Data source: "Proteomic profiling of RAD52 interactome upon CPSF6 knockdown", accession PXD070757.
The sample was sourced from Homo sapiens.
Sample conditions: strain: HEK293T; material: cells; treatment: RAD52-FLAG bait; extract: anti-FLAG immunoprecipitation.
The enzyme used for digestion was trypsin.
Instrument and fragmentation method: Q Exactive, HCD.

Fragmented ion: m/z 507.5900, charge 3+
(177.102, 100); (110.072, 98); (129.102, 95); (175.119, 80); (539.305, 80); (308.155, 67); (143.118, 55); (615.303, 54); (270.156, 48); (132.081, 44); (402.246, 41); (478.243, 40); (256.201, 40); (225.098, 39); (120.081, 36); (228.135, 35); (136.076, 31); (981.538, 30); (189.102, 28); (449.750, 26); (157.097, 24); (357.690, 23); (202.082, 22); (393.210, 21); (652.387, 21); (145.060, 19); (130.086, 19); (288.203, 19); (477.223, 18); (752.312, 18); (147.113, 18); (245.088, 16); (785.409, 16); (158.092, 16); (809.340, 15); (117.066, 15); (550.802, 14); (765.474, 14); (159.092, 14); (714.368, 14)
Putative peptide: [Carbamyl]-SGGASHSELIHNLR
Match confidence: moderate
Runners-up: none
Observed mass: 1519.748 Da
Fragment matches: immonium H 110.072, y1 175.119, y4 539.305, y4++ 270.156, y3 402.246, y8 981.538, y5 652.387, y2 288.203, b3 245.088, y1-NH3 158.092, y9-H2O++ 550.802, y6 765.474